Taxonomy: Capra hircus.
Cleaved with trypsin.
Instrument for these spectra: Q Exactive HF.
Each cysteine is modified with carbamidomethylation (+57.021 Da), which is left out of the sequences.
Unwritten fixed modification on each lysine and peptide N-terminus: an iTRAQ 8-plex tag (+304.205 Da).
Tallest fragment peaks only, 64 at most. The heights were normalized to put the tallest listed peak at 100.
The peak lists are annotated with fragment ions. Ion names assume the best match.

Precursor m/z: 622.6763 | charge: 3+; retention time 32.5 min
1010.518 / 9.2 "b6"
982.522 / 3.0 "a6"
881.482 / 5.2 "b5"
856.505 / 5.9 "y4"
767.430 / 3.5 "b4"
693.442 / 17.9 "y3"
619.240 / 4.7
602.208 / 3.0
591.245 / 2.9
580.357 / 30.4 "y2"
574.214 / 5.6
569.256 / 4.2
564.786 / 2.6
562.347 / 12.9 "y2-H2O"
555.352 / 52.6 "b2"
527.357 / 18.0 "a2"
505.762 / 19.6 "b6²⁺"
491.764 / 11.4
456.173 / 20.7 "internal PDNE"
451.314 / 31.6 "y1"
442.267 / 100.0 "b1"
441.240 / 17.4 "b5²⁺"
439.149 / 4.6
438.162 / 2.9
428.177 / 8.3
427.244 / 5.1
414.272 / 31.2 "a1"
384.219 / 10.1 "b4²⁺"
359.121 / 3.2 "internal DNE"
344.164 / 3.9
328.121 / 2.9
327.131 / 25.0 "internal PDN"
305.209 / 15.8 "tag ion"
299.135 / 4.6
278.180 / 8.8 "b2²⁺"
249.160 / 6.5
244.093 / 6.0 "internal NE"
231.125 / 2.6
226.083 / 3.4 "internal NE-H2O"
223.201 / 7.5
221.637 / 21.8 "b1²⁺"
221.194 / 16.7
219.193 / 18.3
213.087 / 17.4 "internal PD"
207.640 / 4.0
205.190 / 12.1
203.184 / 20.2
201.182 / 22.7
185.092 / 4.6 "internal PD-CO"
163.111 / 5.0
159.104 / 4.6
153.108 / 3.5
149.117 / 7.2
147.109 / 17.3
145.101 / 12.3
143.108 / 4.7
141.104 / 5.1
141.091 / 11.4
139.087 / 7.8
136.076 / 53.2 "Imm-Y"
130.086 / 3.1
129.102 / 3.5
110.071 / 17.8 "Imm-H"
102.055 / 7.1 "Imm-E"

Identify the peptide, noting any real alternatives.
HLPDNEYIEK
Confidence: 0.99

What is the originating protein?
Arginine--tRNA ligase, cytoplasmic (RARS1, A0A452FHC1), residues 144 to 153; the same sequence is also encoded elsewhere (other genes: 4).

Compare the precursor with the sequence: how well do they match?
Calculated m/z 622.6788 implies an error of -3.9 ppm.

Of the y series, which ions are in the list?
y1, y2, y3 and y4.